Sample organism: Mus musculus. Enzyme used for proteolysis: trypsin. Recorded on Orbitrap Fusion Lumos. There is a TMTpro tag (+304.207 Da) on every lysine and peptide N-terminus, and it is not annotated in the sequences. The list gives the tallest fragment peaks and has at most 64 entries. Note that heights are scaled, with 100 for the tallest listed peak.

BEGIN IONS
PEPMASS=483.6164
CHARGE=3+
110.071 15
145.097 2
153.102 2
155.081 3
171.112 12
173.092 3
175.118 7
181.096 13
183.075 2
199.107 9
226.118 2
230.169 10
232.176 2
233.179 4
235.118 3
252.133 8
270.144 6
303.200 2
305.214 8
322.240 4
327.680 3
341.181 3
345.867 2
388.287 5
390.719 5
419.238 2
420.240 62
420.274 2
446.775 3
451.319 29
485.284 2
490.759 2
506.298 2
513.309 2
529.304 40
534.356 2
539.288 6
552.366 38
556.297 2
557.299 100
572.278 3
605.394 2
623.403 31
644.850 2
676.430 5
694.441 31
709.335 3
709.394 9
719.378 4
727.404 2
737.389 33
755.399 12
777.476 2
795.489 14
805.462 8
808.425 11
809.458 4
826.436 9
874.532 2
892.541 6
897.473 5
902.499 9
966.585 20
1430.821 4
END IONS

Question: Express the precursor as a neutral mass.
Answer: The calculation (m/z − 1.00728) × 3 returns 1447.827 Da.

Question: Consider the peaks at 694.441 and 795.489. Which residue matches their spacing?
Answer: The residue mass of threonine (T) is 101.048, which matches the gap of 101.048.

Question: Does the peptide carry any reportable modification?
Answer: No reportable modification.

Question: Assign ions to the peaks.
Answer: y1 (451.319); y2 (552.366); y3 (623.403); y4 (694.441); y5 (795.489); y6 (892.541); y6²⁺ (446.775); b1 (420.240); b2 (557.299); b3²⁺ (327.680); b4 (755.399); b5 (826.436); b6 (897.473); y2-H2O (534.356); y3-H2O (605.394); y3-H2O²⁺ (303.200); y4-H2O (676.430); y5-H2O (777.476); y6-H2O (874.532); y7-H2O²⁺ (506.298); b2-H2O (539.288); b2-H2O²⁺ (270.144); b4-H2O (737.389); b5-H2O (808.425); b7-H2O²⁺ (490.759); a2 (529.304); a4 (727.404); internal-TA-CO (145.097); internal-TA-H2O (155.081); internal-PT-CO (171.112); internal-TA (173.092); internal-PT-H2O (181.096); internal-PT (199.107); internal-HP (235.118); internal-PTAA (341.181); imm(H) (110.071); intact tag (305.214)

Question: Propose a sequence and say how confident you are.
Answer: DHPTAATK (99%)

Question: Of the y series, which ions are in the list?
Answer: y1, y2, y3, y4, y5 and y6.

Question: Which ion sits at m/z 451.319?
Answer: The annotation at m/z 451.319 is y1, which stands for the last residue (K), charge 1+.